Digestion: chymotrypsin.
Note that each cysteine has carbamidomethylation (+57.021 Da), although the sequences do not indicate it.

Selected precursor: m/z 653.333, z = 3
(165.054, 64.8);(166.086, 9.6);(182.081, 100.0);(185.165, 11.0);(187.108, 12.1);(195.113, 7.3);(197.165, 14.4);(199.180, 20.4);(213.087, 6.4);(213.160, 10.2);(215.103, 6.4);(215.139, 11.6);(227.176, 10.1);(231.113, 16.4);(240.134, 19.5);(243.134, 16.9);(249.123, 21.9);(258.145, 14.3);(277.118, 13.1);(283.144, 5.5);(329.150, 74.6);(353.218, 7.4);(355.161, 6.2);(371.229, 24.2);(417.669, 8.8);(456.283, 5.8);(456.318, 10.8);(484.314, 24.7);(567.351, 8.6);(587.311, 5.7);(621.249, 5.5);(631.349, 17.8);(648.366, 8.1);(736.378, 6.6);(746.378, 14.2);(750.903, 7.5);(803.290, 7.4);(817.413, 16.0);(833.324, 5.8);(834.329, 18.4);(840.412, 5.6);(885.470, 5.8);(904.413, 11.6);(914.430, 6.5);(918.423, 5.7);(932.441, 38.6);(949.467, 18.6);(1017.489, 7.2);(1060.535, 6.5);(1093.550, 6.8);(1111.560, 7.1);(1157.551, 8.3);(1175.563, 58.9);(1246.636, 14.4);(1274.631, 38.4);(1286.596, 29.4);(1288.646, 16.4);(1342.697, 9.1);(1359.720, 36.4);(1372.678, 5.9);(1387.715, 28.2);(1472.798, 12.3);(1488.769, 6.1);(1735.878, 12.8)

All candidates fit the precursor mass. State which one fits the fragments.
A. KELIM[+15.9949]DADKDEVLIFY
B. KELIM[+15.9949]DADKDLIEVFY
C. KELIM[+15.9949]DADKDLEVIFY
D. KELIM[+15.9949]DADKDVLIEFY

Answer: D
b and y ions with a match: 11 for A, 12 for B, 12 for C and 14 for D.

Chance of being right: 0.99
Marked peaks: 182.081 is y1+; 329.150 is y2+; 1175.563 is b10+; 932.441 is b8+; 1274.631 is b11+; 1359.720 is a12+; 1387.715 is b12+; 484.314 is b4+; 371.229 is b3+; 249.123 is int. EF-CO; 199.180 is int. LI-CO; 240.134 is b2-H2O+; 631.349 is b5+; 243.134 is int. EL; 817.413 is b7+; 1246.636 is a11+; 258.145 is b2+; 746.378 is b6+; 277.118 is int. EF; 187.108 is int. DV-CO; 215.139 is int. EL-CO; 185.165 is int. VL-CO; 456.318 is a4+; 213.160 is int. VL; 227.176 is int. LI; 567.351 is b5-CH4SO+; 1157.551 is b10-H2O+; 750.903 is b13++; 353.218 is b3-H2O+; 1111.560 is b10-CH4SO+; 914.430 is b8-H2O+; 1060.535 is b9+; 215.103 is int. DV; 456.283 is int. KDVL